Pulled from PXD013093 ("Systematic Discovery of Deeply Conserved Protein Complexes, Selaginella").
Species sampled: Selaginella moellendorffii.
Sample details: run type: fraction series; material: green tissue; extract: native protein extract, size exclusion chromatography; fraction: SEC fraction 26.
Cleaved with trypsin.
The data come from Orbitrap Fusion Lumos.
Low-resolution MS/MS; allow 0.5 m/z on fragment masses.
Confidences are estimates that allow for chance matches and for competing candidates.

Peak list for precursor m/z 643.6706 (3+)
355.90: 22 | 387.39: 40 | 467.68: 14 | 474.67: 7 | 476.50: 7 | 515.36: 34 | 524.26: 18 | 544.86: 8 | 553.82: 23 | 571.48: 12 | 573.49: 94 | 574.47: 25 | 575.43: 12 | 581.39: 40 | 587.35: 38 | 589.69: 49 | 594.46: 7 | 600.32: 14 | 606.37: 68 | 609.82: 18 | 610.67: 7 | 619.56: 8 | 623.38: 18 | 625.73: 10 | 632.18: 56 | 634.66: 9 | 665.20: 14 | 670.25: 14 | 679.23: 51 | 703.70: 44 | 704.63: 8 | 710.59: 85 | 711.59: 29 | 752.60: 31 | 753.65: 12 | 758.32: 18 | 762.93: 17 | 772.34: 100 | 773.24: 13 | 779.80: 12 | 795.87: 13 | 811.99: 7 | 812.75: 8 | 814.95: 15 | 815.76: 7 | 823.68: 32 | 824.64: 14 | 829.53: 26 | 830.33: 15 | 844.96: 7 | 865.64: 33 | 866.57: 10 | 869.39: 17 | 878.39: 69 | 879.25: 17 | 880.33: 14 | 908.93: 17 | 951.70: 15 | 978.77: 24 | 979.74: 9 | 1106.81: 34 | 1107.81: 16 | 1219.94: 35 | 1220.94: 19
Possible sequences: {"LGTDHIDLLQIHWPDR": "confident"}
Molecular formula: C87H133N25O25 | Monoisotopic mass: 1927.9904 Da | Error: -0.2 ppm | Matched intensity: 71% | Bonds covered: 11 of 15 | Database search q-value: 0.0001 | Neutral mass: 1927.990 Da | Order not fixed by the main ion series: D4-H5, I6-D7, W13-D15
Annotation:
355.90: 22 = y5++ or y8+++ | 387.39: 40 = y3 or b4 | 467.68: 14 = ? | 474.67: 7 = ? | 476.50: 7 = y7++ | 515.36: 34 = y12+++ or b13+++ | 524.26: 18 = ? | 544.86: 8 = b10-H2O++ | 553.82: 23 = ? | 571.48: 12 = ? | 573.49: 94 = y4 | 574.47: 25 = y4 isotope | 575.43: 12 = ? | 581.39: 40 = ? | 587.35: 38 = y14+++ | 589.69: 49 = y9++ | 594.46: 7 = ? | 600.32: 14 = ? | 606.37: 68 = y15+++ | 609.82: 18 = ? | 610.67: 7 = ? | 619.56: 8 = b6-H2O | 623.38: 18 = ? | 625.73: 10 = ? | 632.18: 56 = ? | 634.66: 9 = ? | 665.20: 14 = ? | 670.25: 14 = b12-H2O++ | 679.23: 51 = b12++ | 703.70: 44 = y11++ | 704.63: 8 = ? | 710.59: 85 = y5 | 711.59: 29 = y5 isotope | 752.60: 31 = b7 | 753.65: 12 = b7 isotope | 758.32: 18 = ? | 762.93: 17 = ? | 772.34: 100 = y12++ or b13++ | 773.24: 13 = ? | 779.80: 12 = ? | 795.87: 13 = ? | 811.99: 7 = ? | 812.75: 8 = ? | 814.95: 15 = ? | 815.76: 7 = ? | 823.68: 32 = y6 | 824.64: 14 = y6 isotope | 829.53: 26 = y13++ | 830.33: 15 = ? | 844.96: 7 = ? | 865.64: 33 = b8 | 866.57: 10 = b8 isotope | 869.39: 17 = b15-H2O++ | 878.39: 69 = b15++ | 879.25: 17 = ? | 880.33: 14 = ? | 908.93: 17 = y15++ | 951.70: 15 = y7 | 978.77: 24 = b9 | 979.74: 9 = b9 isotope | 1106.81: 34 = b10 | 1107.81: 16 = b10 isotope | 1219.94: 35 = b11 | 1220.94: 19 = b11 isotope